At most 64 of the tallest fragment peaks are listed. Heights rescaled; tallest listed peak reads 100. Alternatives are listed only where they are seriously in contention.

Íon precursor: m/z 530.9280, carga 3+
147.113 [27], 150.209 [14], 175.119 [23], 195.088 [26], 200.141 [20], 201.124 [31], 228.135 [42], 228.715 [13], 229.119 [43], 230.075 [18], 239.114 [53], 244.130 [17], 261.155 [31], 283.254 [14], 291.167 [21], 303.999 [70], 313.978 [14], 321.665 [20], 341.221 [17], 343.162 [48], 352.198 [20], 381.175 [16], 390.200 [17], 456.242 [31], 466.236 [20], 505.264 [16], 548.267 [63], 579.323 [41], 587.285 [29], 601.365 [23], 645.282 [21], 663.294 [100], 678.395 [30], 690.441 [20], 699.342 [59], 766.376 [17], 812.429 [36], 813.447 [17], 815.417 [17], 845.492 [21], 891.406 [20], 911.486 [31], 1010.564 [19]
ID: LDNLMLDLDGTENK
Estimated confidence: firm
Calculated mass: 1589.7607 Da | Error: +0.9 ppm | Matched intensity: 38% | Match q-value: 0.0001 | Protein: phosphopyruvate hydratase (ENO2, A6QR19) | Residues: 90-103 | Observed mass: 1589.762 Da
What each peak is:
y(6): 663.29
y(5): 548.27
b(3): 343.16
b(2): 229.12
b(4): 456.24
y(2): 261.16
a(2): 201.12
b(5): 587.29
y(1): 147.11
y(6)-18: 645.28
y(8): 891.41
y(2)-17: 244.13
y(3): 390.20

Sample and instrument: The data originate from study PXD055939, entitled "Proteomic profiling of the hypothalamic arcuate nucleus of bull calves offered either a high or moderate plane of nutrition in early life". The sample was prepared from Bos taurus. Tissue homogenised with beads, protein extracted and digested with the PreOmics iST kit; peptides in 3% acetonitrile/0.1% formic acid analysed by label-free nanoLC-MS/MS on an M-Class UPLC coupled to a Q Exactive HF-X; MaxQuant/Andromeda search. Sample conditions: material: hypothalamic arcuate nucleus. Digestion enzyme: trypsin. MS/MS fragmentation: HCD.